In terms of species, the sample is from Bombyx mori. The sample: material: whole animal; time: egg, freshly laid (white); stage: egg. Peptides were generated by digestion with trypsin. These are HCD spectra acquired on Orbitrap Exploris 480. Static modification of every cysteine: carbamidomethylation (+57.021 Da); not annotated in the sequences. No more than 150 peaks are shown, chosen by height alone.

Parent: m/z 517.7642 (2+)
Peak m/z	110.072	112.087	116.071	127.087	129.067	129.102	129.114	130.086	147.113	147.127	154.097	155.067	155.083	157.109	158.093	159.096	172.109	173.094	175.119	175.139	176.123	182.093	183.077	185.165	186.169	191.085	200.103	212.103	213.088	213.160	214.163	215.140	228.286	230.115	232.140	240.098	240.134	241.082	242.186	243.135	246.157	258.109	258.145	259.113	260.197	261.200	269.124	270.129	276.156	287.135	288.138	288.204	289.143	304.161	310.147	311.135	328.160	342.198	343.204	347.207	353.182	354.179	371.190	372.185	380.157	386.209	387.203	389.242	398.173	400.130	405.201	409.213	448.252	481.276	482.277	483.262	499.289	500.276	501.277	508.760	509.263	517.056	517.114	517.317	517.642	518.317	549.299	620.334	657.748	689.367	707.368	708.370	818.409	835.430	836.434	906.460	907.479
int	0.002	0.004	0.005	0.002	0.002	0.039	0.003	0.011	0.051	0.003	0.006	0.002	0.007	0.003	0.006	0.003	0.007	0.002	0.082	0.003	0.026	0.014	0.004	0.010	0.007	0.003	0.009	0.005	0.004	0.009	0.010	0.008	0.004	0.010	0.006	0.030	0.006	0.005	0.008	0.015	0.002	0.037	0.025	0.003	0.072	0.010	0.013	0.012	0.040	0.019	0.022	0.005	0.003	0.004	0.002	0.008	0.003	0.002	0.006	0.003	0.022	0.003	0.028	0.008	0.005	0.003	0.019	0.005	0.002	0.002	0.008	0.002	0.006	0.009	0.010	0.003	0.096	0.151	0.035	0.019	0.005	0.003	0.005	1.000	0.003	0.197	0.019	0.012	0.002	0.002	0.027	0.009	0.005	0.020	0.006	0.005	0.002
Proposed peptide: QAQSATTTAR
Probability correct: 0.99
PTMs: none; Chemical formula: C40H71N15O17; Explained intensity: 14%; Bonds covered: 9 of 9; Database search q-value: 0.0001; Source protein: Endoplasmic reticulum transmembrane protein (101735495, A0A8R2ANS9); Location: 137-146; Measured neutral mass: 1033.514 Da; Order not shown by the fragments: none
Annotation: 112.09 imm R-17 | 129.11 imm R | 157.11 y_1-18 | 158.09 y_1-17 | 172.11 a_2 | 175.12 y_1 | 176.12 y_1 iso1 | 182.09 b_2-18 | 183.08 b_2-17 | 200.10 b_2 | 246.16 y_2 | 269.12 internal-AQS-18 | 287.14 internal-AQS | 310.15 b_3-18 | 311.14 b_3-17 | 328.16 b_3 | 347.21 y_3 | 398.17 b_4-17 | 409.21 y_8-18^2+ | 448.25 y_4 | 508.76 precursor-18^2+ | 509.26 precursor-18^2+ iso1 | 549.30 y_5 | 620.33 y_6 | 689.37 y_7-18 | 707.37 y_7 | 708.37 y_7 iso1 | 818.41 y_8-17 | 835.43 y_8 | 836.43 y_8 iso1 | 906.46 y_9